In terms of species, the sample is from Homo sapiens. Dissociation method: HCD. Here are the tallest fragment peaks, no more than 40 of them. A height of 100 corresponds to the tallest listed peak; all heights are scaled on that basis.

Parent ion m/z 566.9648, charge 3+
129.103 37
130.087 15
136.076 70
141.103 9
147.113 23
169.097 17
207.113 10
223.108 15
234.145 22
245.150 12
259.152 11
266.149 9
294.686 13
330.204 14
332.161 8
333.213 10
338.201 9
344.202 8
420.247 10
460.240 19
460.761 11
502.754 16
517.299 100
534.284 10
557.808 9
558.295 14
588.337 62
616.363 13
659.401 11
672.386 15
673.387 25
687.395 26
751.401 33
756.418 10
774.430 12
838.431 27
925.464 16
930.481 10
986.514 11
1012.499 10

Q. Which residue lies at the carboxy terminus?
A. Lysine, symbol K.

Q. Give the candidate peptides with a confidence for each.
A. KRPAYASSSYAPSVSK
How sure: 0.99
Runners-up: -

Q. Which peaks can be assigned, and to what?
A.
517.30 y5
136.08 immonium Y
588.34 y6
129.10 y1-H2O
751.40 y7
838.43 y8
687.40 b6
147.11 y1
234.15 y2
169.10 internal-PA
925.46 y9
130.09 y1-NH3
616.36 b5
774.43 b7
659.40 a6
259.15 y5 2+
333.21 y3
756.42 b7-H2O
930.48 b9-H2O
420.25 y4
1012.50 y10
141.10 internal-PA-CO
344.20 b6 2+
332.16 internal-PAY

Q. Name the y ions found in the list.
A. y1, y2, y3, y4, y5, y6, y7, y8, y9 and y10.

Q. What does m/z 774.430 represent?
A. m/z 774.430 is due to b7, that is, the first 7 residues (KRPAYAS), charge 1+.

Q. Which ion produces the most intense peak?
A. That peak, m/z 517.299, is y5: the last 5 residues (PSVSK), charge 1+.